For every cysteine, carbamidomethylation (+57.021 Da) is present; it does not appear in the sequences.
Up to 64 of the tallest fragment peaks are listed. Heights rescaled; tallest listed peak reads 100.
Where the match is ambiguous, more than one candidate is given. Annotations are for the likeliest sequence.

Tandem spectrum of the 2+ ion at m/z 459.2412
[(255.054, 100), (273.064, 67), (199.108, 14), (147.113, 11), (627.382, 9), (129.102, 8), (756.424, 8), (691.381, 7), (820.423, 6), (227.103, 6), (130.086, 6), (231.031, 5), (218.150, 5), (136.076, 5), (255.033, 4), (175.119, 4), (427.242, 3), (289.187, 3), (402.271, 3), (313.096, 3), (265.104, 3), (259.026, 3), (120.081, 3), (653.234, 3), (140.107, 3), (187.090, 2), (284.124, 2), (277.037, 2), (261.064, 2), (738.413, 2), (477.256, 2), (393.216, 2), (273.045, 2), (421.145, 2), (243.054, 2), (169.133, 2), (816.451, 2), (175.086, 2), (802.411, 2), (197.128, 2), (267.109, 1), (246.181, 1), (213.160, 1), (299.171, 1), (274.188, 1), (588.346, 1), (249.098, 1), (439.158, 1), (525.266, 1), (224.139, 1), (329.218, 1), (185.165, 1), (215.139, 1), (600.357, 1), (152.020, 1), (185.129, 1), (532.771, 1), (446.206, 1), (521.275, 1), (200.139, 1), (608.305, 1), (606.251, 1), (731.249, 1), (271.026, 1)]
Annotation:
147.11: y1+
246.18: y2+
393.22: y3+
521.28: y4+
691.38: y6+
820.42: y7+
227.10: b2+
284.12: b3+
525.27: b5+
129.10: y1-H2O+
130.09: y1-NH3+
329.22: y3-CH4SO+
627.38: y6-CH4SO+
756.42: y7-CH4SO+
802.41: y7-H2O+
608.31: b6-CH4SO+
199.11: a2+
427.24: parent-CH4SO++
Assignment: PEGLQM[+15.9949]VK - confident
Mods: oxidation on M6 | Molecular formula: C39H68N10O13S | Calculated monoisotopic mass: 916.4688 Da | Precursor mass error: -1.0 ppm | Intensity explained: 26% | Bond coverage: 7 of 7 | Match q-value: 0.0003 | From protein: Bifunctional phosphoribosylaminoimidazole carboxylase/phosphoribosylaminoimidazole succinocarboxamide synthetase (PAICS, P22234) | Protein positions: 239-246 | Taxon: Homo sapiens | Observed mass: 916.468 Da | Order not fixed by the main ion series: none

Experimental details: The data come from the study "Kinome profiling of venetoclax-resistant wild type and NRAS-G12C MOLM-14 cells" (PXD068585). Species: Homo sapiens. Cell lysates (1 mg protein) enriched on multiplexed kinase inhibitor beads, eluted, reduced/alkylated, trypsin digested, C18 desalted; 120-min C18 nanoLC gradient, Orbitrap DDA (HCD, 20 dependent scans). Sample conditions: strain: MOLM-14; material: cells; genotype: NRAS G12C; extract: multiplexed kinase inhibitor bead enrichment. Proteins were cut into peptides with trypsin. Instrument: Q Exactive HF; fragmentation: HCD.